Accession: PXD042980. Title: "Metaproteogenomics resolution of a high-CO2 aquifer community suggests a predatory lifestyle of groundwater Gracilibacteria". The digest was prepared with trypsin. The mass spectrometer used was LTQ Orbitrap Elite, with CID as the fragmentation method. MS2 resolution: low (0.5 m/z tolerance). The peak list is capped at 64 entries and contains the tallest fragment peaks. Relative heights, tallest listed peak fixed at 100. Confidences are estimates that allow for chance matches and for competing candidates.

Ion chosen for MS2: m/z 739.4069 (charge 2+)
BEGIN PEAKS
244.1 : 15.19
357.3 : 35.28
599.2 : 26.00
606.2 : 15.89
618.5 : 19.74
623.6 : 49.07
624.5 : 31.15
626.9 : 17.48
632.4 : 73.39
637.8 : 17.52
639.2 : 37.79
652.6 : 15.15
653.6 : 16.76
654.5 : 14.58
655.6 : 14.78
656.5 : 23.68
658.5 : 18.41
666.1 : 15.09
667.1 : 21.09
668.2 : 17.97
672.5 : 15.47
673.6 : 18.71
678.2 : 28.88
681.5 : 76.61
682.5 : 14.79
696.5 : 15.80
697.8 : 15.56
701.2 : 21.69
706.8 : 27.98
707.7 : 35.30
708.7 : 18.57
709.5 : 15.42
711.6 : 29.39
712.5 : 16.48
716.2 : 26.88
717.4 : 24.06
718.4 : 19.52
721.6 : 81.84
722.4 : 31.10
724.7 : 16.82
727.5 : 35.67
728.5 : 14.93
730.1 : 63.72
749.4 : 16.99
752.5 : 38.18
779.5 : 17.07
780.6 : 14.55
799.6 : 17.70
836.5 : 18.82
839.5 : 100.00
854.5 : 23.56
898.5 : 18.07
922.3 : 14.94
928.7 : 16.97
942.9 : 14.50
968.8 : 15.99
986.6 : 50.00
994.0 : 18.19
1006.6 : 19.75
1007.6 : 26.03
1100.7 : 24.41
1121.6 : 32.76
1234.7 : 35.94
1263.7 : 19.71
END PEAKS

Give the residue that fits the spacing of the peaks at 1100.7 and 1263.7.
The interval measures 163.0 and matches tyrosine (Y), residue mass 163.1.

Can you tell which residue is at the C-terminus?
Lysine [K].

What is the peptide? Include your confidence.
TIYNFSAGPAVLPK
Conf.: 99%

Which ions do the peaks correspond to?
244.1 [y2]; 357.3 [y3]; 624.5 [y6]; 632.4 [y12^2+]; 639.2 [b5]; 681.5 [y7]; 682.5 [y7 M+1]; 752.5 [y8]; 836.5 [b8-18]; 839.5 [y9]; 854.5 [b8]; 986.6 [y10]; 1100.7 [y11]; 1121.6 [b11]; 1234.7 [b12]; 1263.7 [y12]

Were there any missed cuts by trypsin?
Count: 0.

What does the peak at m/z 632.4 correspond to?
m/z 632.4 is labelled y12^2+, which refers to the last 12 residues (YNFSAGPAVLPK), charge 2+.

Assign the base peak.
Ion y9 is the peak at m/z 839.5: the last 9 residues (SAGPAVLPK), charge 1+.